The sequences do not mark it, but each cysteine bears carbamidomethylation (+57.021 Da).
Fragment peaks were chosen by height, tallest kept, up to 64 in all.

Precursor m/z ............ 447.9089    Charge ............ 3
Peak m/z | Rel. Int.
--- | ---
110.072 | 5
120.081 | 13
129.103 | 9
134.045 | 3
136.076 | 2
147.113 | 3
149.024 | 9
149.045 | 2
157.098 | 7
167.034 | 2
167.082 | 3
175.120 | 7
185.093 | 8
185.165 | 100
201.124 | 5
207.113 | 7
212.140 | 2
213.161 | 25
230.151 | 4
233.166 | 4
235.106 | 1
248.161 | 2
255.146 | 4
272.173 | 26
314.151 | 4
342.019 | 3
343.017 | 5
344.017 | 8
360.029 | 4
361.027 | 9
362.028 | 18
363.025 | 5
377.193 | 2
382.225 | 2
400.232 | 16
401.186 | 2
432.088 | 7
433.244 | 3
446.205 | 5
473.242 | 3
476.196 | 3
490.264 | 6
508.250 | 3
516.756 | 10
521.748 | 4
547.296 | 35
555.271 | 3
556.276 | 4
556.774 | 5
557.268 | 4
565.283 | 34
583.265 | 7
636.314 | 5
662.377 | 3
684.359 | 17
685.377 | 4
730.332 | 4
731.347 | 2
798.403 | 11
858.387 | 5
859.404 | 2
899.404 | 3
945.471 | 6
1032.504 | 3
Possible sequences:
1) VIPSFNHFQPR (prob. 99%)
Mods: none; Formula: C63H92N18O15; Monoisotopic mass: 1340.6990 Da; Cleavages seen: 9 of 10; Protein match: Chondroitin sulfate synthase 3 (CHSY3, Q70JA7); Species: Homo sapiens; Precursor neutral mass: 1340.705 Da; Stretches of unproven order: V1-I2
What each peak is:
185.165 → a2
547.296 → y4
565.283 → y9 2+
272.173 → y2
213.161 → b2
684.359 → y5
400.232 → y3
120.081 → imm(F)
798.403 → y6
516.756 → y8 2+
185.093 → internal PS
175.120 → y1
157.098 → internal PS-CO
583.265 → internal PSFNH
207.113 → internal SF-CO
945.471 → y7
556.774 → y9-NH3 2+
110.072 → imm(H)
446.205 → internal PSFN
255.146 → y2-NH3
556.276 → y9-H2O 2+
730.332 → internal PSFNHF
167.082 → internal PS-H2O
473.242 → y7 2+
1032.504 → y8
377.193 → y9 3+
235.106 → internal SF

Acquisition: Organism(s): Homo sapiens. Fragmentation mode: HCD.